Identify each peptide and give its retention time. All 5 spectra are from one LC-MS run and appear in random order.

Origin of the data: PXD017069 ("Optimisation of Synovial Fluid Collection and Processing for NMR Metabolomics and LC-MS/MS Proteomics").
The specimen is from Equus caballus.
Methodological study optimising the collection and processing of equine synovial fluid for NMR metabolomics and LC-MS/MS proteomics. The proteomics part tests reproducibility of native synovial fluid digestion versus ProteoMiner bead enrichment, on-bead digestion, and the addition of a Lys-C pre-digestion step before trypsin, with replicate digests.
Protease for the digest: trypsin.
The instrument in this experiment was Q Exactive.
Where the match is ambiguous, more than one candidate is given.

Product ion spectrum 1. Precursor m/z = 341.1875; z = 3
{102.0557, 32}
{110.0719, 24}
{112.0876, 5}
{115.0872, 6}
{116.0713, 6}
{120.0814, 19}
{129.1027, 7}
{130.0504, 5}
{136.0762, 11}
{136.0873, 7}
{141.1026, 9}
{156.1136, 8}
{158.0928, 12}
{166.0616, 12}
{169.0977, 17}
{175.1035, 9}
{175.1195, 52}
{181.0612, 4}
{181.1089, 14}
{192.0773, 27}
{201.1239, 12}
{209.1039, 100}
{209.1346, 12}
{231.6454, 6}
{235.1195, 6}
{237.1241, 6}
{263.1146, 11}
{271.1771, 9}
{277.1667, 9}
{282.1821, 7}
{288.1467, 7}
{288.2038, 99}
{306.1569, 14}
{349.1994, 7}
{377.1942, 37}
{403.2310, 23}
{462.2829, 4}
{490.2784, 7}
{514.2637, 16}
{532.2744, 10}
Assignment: AHPALEDLR
Confidence in the match: confident
Other candidates: none
Assignments: 175.1195 -> y(1) | 288.2038 -> y(2) | 403.2310 -> y(3) | 532.2744 -> y(4) | 209.1039 -> b(2) | 306.1569 -> b(3) | 377.1942 -> b(4) | 490.2784 -> b(5) | 158.0928 -> y(1)-NH3 | 271.1771 -> y(2)-NH3 | 514.2637 -> y(4)-H2O | 288.1467 -> b(3)-H2O | 181.1089 -> a(2) | 349.1994 -> a(4) | 462.2829 -> a(5) | 141.1026 -> int PA-CO | 169.0977 -> int PA | 235.1195 -> int HP | 282.1821 -> int PAL | 102.0557 -> imm. E | 110.0719 -> imm. H | 112.0876 -> imm. R-NH3
RT (min): 34.3

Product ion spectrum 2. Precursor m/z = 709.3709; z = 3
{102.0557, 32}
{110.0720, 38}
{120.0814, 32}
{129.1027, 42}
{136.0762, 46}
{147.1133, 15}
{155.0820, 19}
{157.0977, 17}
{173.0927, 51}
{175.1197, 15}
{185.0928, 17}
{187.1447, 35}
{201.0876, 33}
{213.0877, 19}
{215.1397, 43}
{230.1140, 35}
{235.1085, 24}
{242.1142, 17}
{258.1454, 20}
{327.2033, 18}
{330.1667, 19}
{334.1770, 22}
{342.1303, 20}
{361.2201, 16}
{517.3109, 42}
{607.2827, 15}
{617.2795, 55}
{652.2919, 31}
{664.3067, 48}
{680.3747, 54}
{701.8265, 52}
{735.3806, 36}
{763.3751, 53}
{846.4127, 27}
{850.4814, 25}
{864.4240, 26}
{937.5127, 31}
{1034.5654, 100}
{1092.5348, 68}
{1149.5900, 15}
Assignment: RESYAGVTLDPSGIYGVVSR
Confidence in the match: confident
Other candidates: none
Assignments: 175.1197 -> y(1) | 361.2201 -> y(3) | 517.3109 -> y(5) | 680.3747 -> y(6) | 850.4814 -> y(8) | 937.5127 -> y(9) | 1034.5654 -> y(10) | 1149.5900 -> y(11) | 607.2827 -> b(5) | 664.3067 -> b(6) | 763.3751 -> b(7) | 864.4240 -> b(8) | 1092.5348 -> b(10) | 846.4127 -> b(8)-H2O | 735.3806 -> a(7) | 129.1027 -> int GV-CO | 157.0977 -> int GV | 185.0928 -> int PS | 187.1447 -> int TL-CO | 213.0877 -> int DP | 215.1397 -> int TL | 235.1085 -> int YA | 242.1142 -> int PSG | 258.1454 -> int GVT | 330.1667 -> int TLD | 334.1770 -> int GIY | 102.0557 -> imm. E | 136.0762 -> imm. Y
RT (min): 58.4

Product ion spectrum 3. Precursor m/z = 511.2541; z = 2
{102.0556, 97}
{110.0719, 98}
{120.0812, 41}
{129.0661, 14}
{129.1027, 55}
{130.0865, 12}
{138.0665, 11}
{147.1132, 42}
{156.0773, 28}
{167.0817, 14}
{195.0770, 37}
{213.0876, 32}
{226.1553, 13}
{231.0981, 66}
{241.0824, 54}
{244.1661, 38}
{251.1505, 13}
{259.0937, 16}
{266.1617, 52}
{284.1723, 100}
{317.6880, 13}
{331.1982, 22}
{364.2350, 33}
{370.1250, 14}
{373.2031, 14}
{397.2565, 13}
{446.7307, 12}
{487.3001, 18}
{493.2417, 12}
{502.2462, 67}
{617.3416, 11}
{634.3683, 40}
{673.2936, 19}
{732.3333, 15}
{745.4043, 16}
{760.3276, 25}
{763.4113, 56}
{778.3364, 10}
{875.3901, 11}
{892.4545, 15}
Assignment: EEEFRSPK
Confidence in the match: confident
Other candidates: none
Assignments: 147.1132 -> y(1) | 244.1661 -> y(2) | 331.1982 -> y(3) | 487.3001 -> y(4) | 634.3683 -> y(5) | 317.6880 -> y(5)++ | 763.4113 -> y(6) | 892.4545 -> y(7) | 446.7307 -> y(7)++ | 259.0937 -> b(2) | 778.3364 -> b(6) | 875.3901 -> b(7) | 129.1027 -> y(1)-H2O | 130.0865 -> y(1)-NH3 | 226.1553 -> y(2)-H2O | 617.3416 -> y(5)-NH3 | 745.4043 -> y(6)-H2O | 373.2031 -> y(6)-H2O++ | 241.0824 -> b(2)-H2O | 370.1250 -> b(3)-H2O | 673.2936 -> b(5)-H2O | 760.3276 -> b(6)-H2O | 102.0556 -> a(1) | 231.0981 -> a(2) | 502.2462 -> parent-H2O++ | 120.0812 -> imm. F
RT (min): 21.6

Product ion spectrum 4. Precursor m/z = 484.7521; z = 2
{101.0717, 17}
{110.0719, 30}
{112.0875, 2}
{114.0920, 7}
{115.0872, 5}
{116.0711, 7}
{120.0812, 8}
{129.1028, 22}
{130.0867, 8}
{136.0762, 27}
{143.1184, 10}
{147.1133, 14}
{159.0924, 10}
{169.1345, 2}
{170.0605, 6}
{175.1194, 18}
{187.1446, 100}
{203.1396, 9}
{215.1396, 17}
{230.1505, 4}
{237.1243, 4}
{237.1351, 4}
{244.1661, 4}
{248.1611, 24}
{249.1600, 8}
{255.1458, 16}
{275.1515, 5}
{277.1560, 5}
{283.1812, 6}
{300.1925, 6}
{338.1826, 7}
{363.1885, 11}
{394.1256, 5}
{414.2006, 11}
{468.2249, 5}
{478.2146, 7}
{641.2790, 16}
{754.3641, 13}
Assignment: TLIYDDTK
Confidence in the match: confident
Other candidates: none
Assignments: 147.1133 -> y(1) | 248.1611 -> y(2) | 363.1885 -> y(3) | 478.2146 -> y(4) | 641.2790 -> y(5) | 754.3641 -> y(6) | 215.1396 -> b(2) | 129.1028 -> y(1)-H2O | 130.0867 -> y(1)-NH3 | 230.1505 -> y(2)-H2O | 187.1446 -> a(2) | 249.1600 -> int IY-CO | 277.1560 -> int IY | 394.1256 -> int YDD | 136.0762 -> imm. Y
RT (min): 34.2

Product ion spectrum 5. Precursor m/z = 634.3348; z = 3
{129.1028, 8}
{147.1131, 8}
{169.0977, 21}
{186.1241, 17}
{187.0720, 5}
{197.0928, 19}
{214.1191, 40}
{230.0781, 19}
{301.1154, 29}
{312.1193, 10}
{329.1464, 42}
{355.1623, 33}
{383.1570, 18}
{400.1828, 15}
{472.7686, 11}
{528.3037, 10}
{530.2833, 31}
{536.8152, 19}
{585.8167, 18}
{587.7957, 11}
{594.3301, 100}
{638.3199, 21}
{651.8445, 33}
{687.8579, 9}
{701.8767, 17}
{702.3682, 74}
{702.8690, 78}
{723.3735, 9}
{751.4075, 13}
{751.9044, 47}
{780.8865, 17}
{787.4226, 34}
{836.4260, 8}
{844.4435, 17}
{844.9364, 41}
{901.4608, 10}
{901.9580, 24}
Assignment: VNDAVTNDRVQTTRPSK
Confidence in the match: confident
Other candidates: none
Assignments: 147.1131 -> y(1) | 536.8152 -> y(9)++ | 594.3301 -> y(10)++ | 701.8767 -> y(12)++ | 751.4075 -> y(13)++ | 844.4435 -> y(15)++ | 901.4608 -> y(16)++ | 214.1191 -> b(2) | 329.1464 -> b(3) | 400.1828 -> b(4) | 129.1028 -> y(1)-H2O | 528.3037 -> y(9)-NH3++ | 585.8167 -> y(10)-NH3++ | 197.0928 -> b(2)-NH3 | 312.1193 -> b(3)-NH3 | 383.1570 -> b(4)-NH3 | 186.1241 -> a(2) | 301.1154 -> int NDA
RT (min): 24.2